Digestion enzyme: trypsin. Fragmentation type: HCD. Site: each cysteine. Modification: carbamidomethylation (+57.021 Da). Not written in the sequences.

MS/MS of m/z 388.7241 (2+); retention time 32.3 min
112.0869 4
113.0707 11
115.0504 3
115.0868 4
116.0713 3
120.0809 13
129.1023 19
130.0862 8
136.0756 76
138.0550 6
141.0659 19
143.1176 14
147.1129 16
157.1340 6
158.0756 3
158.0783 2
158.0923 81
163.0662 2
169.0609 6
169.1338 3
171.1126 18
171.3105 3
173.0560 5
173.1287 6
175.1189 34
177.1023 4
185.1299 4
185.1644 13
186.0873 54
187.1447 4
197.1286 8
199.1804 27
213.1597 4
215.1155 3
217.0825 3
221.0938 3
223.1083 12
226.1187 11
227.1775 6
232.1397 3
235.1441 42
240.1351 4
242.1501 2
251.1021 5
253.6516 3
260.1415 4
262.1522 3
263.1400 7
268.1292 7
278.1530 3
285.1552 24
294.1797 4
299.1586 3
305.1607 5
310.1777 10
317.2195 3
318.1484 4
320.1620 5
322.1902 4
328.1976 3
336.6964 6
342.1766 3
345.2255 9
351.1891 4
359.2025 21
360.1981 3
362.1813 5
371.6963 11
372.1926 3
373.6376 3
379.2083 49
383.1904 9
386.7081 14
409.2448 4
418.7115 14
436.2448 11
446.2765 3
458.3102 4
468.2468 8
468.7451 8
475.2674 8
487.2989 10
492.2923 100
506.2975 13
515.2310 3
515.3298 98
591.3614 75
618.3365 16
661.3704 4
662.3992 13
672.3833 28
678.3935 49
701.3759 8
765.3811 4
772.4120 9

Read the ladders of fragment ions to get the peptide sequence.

The precursor appears at m/z 388.7241 with charge 2+; its neutral mass is 775.434 Da.

y series read C-terminus first; origin at water plus a proton (19.018):
y1 175.1189: +156.1011 = R
y2 322.1902: +147.0713 = F
y3 379.2083: +57.0181 = G
y4 492.2923: +113.0840 = L/I
y5 591.3614: +99.0691 = V
y6 662.3992: +71.0378 = A
Delta mass, final y ion to intact peptide (MH+): 114.04 = N

b-ion series, N-terminus onward, starting at 1.007 (a proton):
b2 186.0873: +185.0800 = possibly A + N, or G + Q (order not shown)
b3 285.1552: +99.0679 = V

Result: NAVLGFR, 775.434 Da (calculated). The steps do not tell L from I, so the letters chosen there are not shown by the ladders.

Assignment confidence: very high, 99%
Peak assignments: immonium R-NH3 = 112.0869, immonium F = 120.0809, a2 = 158.0923, b2-NH3 = 169.0609, y1 = 175.1189, b2 = 186.0873, b3-NH3 = 268.1292, b3 = 285.1552, y2-NH3 = 305.1607, y2 = 322.1902, y3-NH3 = 362.1813, y3 = 379.2083, y4-NH3 = 475.2674, y4 = 492.2923, y5 = 591.3614, y6 = 662.3992